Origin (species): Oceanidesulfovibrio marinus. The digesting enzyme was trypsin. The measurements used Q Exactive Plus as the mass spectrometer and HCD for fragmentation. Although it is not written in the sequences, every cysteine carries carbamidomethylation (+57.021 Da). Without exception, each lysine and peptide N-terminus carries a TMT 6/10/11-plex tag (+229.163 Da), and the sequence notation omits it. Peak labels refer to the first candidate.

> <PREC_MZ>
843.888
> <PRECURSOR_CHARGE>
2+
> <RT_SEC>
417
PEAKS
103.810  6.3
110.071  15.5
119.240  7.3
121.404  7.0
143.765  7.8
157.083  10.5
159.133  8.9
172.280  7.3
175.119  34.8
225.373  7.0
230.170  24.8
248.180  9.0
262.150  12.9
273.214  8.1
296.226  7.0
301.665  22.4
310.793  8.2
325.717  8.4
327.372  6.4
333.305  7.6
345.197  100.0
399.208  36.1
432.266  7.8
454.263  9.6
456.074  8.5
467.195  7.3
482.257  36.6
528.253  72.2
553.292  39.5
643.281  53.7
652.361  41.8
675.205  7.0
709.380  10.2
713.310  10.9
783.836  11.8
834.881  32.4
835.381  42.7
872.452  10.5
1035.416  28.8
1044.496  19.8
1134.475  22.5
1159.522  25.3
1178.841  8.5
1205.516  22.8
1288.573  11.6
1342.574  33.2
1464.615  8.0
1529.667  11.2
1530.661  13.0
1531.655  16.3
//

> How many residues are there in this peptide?
Length: 13 residues.

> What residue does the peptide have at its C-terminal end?
It is arginine (R).

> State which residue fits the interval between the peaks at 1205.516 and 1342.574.
A residue mass of 137.059, that of histidine (H), matches the observed gap of 137.058.

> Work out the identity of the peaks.
175.12: y1 +R, 262.15: y2 +S, 399.21: y3 +H, 528.25: y4 +E, 643.28: y5 +D, 1035.42: y9, 1134.48: y10 +V, 1205.52: y11 +A, 1342.57: y12 +H, 345.20: b1 +D, 482.26: b2 +H, 553.29: b3 +A, 652.36: b4 +V, 709.38: b5 +G, 872.45: b6 +Y, 1044.50: b8 +GD, 1159.52: b9 +D, 1288.57: b10 +E, 713.31: b11^2 +H, 454.26: a2, 834.88: p-H2O^2, 835.38: p-NH3^2, 110.07: immonium H, 230.17: whole tag

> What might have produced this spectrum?
DHAVGYGDDEHSR
Chance of being right: 0.99

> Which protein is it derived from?
Threonine aldolase (DQK91_20705, A0A6P1ZE43), residues 26 to 38.

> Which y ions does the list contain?
y1, y2, y3, y4, y5, y9, y10, y11 and y12.

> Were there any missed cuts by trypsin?
No site was missed.

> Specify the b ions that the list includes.
b1, b2, b3, b4, b5, b6, b8, b9, b10 and b11.